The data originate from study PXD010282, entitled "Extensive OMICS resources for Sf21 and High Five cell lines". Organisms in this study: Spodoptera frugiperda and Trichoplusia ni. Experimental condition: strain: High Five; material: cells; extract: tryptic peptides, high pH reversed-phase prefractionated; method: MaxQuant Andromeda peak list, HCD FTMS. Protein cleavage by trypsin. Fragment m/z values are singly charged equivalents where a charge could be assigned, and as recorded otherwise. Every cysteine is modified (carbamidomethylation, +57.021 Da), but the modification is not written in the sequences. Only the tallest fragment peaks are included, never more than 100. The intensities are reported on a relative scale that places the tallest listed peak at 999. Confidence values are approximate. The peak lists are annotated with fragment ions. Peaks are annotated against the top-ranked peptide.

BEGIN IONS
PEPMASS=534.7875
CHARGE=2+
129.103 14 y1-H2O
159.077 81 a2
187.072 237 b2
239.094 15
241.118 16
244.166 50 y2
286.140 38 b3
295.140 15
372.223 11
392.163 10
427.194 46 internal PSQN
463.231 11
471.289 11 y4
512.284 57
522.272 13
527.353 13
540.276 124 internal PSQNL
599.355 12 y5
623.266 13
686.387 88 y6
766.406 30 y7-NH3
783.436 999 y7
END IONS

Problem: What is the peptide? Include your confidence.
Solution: DAVPSQNLPK (0.99)

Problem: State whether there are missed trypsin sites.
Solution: Zero missed sites.

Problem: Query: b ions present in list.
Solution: b2 and b3.

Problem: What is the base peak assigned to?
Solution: mz=783.436; ion=y7; description=the last 7 residues (PSQNLPK), charge 1+

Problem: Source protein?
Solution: SFRICE_024929 (SFRICE_024929, A0A2H1W0N5, Spodoptera frugiperda), residues 174 to 183; the same sequence is also encoded elsewhere (other genes: 2).